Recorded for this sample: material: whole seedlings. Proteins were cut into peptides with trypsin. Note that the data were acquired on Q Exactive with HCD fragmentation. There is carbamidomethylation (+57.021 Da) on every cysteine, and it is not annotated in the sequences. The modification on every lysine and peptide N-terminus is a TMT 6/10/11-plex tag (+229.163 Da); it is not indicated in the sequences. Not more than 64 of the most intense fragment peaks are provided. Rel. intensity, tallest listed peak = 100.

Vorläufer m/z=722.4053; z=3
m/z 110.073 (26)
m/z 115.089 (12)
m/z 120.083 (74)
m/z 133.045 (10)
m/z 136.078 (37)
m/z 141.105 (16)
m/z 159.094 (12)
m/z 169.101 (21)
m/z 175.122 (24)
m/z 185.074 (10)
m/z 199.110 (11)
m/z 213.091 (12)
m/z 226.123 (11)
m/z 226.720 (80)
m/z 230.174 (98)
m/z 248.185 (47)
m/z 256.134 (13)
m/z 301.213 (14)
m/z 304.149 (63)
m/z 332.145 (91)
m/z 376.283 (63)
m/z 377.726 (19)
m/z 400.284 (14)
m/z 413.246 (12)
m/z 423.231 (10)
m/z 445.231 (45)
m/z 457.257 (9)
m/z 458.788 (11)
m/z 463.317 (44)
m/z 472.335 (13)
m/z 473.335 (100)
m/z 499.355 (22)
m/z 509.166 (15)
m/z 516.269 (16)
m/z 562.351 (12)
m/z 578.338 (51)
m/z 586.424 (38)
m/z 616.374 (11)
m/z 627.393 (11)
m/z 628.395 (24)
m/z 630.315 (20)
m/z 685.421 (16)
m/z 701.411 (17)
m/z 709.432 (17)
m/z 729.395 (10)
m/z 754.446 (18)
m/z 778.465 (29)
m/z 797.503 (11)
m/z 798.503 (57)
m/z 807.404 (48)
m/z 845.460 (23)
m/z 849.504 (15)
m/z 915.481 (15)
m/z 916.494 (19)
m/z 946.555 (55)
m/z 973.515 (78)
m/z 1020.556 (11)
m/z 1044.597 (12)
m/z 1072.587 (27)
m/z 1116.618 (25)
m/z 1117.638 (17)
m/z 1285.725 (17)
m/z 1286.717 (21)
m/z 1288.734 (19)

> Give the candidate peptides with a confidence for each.
AVVEGCAGVFPASIDSK
P(correct): 0.99

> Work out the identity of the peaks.
376.283 is y1, 463.317 is y2, 778.465 is y5, 849.504 is y6, 946.555 is y7, 301.213 is b1, 400.284 is b2, 499.355 is b3, 628.395 is b4, 685.421 is b5, 845.460 is b6, 916.494 is b7, 973.515 is b8, 1072.587 is b9, 1044.597 is a9, 256.134 is internal PAS, 120.083 is immonium F, 133.045 is immonium C(cam), 230.174 is intact tag